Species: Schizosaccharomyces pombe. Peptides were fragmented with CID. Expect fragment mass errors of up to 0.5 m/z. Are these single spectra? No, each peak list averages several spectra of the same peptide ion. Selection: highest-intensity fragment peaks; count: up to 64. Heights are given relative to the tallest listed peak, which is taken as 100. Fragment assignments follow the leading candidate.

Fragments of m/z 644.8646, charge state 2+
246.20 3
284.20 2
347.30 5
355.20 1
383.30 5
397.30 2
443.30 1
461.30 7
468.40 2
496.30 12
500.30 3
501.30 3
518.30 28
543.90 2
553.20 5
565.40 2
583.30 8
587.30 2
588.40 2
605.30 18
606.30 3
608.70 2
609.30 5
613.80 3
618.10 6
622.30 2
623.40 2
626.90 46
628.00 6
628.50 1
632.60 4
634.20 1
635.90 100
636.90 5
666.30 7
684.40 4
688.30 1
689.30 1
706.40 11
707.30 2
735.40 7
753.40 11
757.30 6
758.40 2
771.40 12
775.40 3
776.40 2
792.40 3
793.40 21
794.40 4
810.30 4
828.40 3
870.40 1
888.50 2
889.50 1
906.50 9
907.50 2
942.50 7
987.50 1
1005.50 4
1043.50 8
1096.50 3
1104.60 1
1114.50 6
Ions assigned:
246.20 y2
284.20 b3
347.30 y3
383.30 b4
461.30 y4
496.30 b5
500.30 y5-H2O
501.30 y5-NH3
518.30 y5
565.40 b6-H2O
583.30 b6
587.30 y6-H2O
605.30 y6
606.30 y6 M+1
635.90 prec-H2O 2+
684.40 b7
706.40 y7
707.30 y7 M+1
753.40 b8-H2O
771.40 b8
775.40 y8-H2O
793.40 y8
794.40 y8 M+1
828.40 b9
906.50 y9
907.50 y9 M+1
942.50 b10
1005.50 y10
1043.50 b11
1114.50 b12
Peptide: AIVVLSTSGNTAR (secure)
Modifications: none
Formula: C54H97N17O19
Monoisotopic mass: 1287.7147 Da
Intensity explained: 69%
Bond coverage: 10 of 12
Source protein: Pyruvate kinase (pyk1, Q10208)
Protein positions: 405-417